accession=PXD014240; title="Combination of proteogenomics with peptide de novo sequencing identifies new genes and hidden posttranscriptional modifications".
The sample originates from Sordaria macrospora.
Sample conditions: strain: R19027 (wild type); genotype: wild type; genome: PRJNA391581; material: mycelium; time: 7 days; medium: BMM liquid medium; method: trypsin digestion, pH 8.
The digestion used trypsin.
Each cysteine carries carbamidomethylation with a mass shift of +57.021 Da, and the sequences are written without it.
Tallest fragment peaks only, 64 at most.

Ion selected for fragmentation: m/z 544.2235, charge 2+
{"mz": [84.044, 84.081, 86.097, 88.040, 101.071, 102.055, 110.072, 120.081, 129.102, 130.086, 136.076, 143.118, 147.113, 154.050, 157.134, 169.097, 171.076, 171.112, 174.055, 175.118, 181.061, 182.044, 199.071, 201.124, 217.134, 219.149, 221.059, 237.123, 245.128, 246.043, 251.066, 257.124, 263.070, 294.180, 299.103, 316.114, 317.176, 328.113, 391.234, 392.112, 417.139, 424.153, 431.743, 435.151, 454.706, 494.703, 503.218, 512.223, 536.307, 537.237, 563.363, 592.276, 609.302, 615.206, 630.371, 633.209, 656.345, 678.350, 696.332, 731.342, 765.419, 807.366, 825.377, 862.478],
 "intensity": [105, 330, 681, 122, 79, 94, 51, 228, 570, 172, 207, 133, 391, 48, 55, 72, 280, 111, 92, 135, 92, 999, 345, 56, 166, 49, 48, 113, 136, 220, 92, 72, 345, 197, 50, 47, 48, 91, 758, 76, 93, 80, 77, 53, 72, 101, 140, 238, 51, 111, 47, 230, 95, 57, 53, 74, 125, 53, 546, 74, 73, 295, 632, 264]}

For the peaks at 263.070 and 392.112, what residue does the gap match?
The separation is 129.042, consistent with glutamate (E) at residue mass 129.043.

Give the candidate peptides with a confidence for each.
DM(ox)ESW(diox)PFK [very likely, 90%]

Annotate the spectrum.
ion	m/z
immonium E-H2O	84.044
immonium K-NH3	84.081
a1	88.040
immonium E	102.055
immonium F	120.081
y1-H2O	129.102
y1-NH3	130.086
y1	147.113
b2-CH4SO	199.071
b2	263.070
y2	294.180
b3-CH4SO	328.113
y3	391.234
b3	392.112
int. ESW(diox)-H2O	417.139
int. ESW(diox)	435.151
precursor-CH4SO²⁺	512.223
y4-NH3	592.276
y4	609.302
y5	696.332
y6-H2O	807.366
y6	825.377

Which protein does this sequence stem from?
non-chaperonin molecular chaperone ATPase (SMACR_04972, A0A8S8ZGD3), residues 156 to 163.

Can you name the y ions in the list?
y1, y2, y3, y4, y5 and y6.

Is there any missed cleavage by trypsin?
No missed sites.